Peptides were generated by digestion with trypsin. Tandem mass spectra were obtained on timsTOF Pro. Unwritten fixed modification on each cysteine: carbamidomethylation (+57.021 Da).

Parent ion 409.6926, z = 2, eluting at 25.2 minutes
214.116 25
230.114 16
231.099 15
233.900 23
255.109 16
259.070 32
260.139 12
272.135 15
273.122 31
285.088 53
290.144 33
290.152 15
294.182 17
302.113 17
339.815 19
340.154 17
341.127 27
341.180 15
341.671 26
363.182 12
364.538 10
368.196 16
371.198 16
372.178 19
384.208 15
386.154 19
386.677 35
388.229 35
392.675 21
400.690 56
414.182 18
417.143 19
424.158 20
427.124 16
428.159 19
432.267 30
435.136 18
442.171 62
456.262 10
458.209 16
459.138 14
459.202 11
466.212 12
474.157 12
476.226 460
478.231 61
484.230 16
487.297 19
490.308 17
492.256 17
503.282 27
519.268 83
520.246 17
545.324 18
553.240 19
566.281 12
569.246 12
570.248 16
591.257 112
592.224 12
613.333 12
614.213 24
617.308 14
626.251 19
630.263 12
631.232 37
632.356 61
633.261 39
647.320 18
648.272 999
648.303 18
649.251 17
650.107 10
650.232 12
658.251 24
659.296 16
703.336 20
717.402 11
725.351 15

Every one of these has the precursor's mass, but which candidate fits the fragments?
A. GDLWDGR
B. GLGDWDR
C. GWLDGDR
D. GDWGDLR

Option B. Matched b and y ion counts: 0 for A, 4 for B, 1 for C and 0 for D.

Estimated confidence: 98%
Marked peaks: 648.272 -> y5+ | 476.226 -> y3+ | 591.257 -> y4+ | 400.690 -> prec-H2O++ | 290.144 -> y2+ | 273.122 -> y2-NH3+ | 372.178 -> y6-H2O++ | 626.251 -> b6-H2O+ | 417.143 -> internal DWD | 302.113 -> internal DW | 458.209 -> y3-H2O+ | 272.135 -> y2-H2O+ | 630.263 -> y5-H2O+ | 459.202 -> y3-NH3+